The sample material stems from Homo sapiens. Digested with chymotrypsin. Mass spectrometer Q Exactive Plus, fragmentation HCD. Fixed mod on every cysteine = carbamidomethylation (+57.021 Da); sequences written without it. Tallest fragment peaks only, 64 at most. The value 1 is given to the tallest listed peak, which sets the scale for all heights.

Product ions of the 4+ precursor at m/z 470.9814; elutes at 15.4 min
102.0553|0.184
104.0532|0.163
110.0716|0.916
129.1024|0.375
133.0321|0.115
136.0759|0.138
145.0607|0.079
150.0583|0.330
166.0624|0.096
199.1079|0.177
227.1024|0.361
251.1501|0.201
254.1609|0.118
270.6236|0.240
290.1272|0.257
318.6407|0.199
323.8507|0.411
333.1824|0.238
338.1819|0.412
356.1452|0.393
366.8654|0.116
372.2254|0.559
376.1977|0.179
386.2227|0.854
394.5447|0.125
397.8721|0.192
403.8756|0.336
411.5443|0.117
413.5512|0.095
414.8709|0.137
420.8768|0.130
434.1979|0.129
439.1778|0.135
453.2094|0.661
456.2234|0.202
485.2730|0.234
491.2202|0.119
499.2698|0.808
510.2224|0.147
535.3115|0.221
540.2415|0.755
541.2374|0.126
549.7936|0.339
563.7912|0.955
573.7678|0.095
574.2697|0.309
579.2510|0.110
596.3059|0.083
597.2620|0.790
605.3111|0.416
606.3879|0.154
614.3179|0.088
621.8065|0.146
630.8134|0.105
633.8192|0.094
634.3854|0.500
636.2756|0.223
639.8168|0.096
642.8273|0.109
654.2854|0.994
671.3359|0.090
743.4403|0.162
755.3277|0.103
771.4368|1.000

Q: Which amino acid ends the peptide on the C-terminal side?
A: That is tyrosine (Y).

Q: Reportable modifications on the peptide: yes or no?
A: No modifications to list.

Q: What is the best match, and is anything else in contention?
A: LRQHVHPEETGGSDRY (very high)

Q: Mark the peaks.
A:
m/z 102.0553: Imm-E
m/z 110.0716: Imm-H
m/z 136.0759: Imm-Y
m/z 145.0607: GS internal
m/z 199.1079: PE-CO internal
m/z 227.1024: PE internal
m/z 270.6236: y4^2
m/z 290.1272: y5-H2O^2
m/z 318.6407: y6-H2O^2
m/z 333.1824: b8^3
m/z 338.1819: y2
m/z 356.1452: PEE internal
m/z 376.1977: b9^3
m/z 386.2227: b6^2
m/z 453.2094: y3
m/z 499.2698: b8^2
m/z 535.3115: b4
m/z 540.2415: y4
m/z 563.7912: b9^2
m/z 579.2510: y5-H2O
m/z 597.2620: y5
m/z 605.3111: b10-H2O^2
m/z 614.3179: b10^2
m/z 633.8192: b11-H2O^2
m/z 636.2756: y6-H2O
m/z 642.8273: b11^2
m/z 654.2854: y6
m/z 671.3359: b12^2
m/z 743.4403: a6
m/z 755.3277: y7
m/z 771.4368: b6

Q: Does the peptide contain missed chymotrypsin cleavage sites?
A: Missed cleavages: 1; C-terminal to L1.

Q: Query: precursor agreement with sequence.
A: The calculated m/z is 470.9804, so the error is +2.1 ppm.